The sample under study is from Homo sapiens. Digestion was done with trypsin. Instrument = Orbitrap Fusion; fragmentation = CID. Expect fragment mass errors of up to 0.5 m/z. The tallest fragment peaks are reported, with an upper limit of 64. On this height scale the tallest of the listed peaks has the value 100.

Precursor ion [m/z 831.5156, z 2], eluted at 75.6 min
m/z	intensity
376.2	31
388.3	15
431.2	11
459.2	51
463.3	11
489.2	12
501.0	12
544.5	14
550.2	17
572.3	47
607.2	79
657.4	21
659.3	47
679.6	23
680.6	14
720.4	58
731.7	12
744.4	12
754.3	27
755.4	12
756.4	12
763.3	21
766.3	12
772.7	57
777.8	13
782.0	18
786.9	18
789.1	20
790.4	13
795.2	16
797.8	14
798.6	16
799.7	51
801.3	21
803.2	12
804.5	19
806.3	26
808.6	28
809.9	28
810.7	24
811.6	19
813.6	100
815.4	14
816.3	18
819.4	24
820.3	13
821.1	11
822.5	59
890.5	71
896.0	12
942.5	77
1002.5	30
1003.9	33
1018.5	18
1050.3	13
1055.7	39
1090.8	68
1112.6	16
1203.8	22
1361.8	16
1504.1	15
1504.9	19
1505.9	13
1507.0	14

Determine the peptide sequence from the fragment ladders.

Precursor neutral mass is 1661.017 Da (m/z 831.5156, charge state 2+).

Reading the y ions from the C-terminus, with water plus a proton (19.018) as the start:
y1 376.2: +357.2 = K(+229.16)
y2 463.3: +87.1 = S
y3 550.2: +86.9 = S
y4 607.2: +57.0 = G
y5 720.4: +113.2 = L/I
y(n) 890.5: +170.1 = a mass that would fit A + V, or G + L/I
y(n) 1003.9: +113.4 = L/I
y(n) 1090.8: +86.9 = S
y(n) 1203.8: +113.0 = L/I
y(n) 1361.8: +158.0 = a mass that would fit A + S, or G + T
From the last y ion up to MH+: 300.2 = A with the terminal +229.16

b series (read from the N-terminus; start 1.007, a proton):
b2 388.3: +387.3 = a mass that would fit A + S, or G + T, after taking off the terminal +229.16
b3 459.2: +70.9 = A
b4 572.3: +113.1 = L/I
b5 659.3: +87.0 = S
b7 942.5: +283.2 = a mass that would fit P + W
b8 1055.7: +113.2 = L/I
b9 1112.6: +56.9 = G
From: last b ion; to: whole peptide (MH+ - H2O); difference: 531.4 = an open gap

From b 388.3, y 1361.8 and the neutral mass: 87.1 = S

So far the sequence reads (+229.16)-ASALSL{170.1}LGSSK(+229.16), with masses in place of the unread parts. L = Leu or Ile.

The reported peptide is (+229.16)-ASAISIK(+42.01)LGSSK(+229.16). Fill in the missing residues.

170.1 Da is K(+42.01), whose residues add up to 170.106.
Total: 1661.013 Da calculated, 1661.017 Da from the precursor.

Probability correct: 99%
Explained peaks:
y1 376.2
b2 388.3
a3 431.2
b3 459.2
y2 463.3
a4 544.5
y3 550.2
b4 572.3
y4 607.2
b5 659.3
y5 720.4
b6-H2O 754.3
b6-H2O 13C 755.4
precursor-H2O 2+ 822.5
y6 890.5
b7 942.5
y7 1003.9
b8 1055.7
y8 1090.8
b9 1112.6
y9 1203.8
y11 1361.8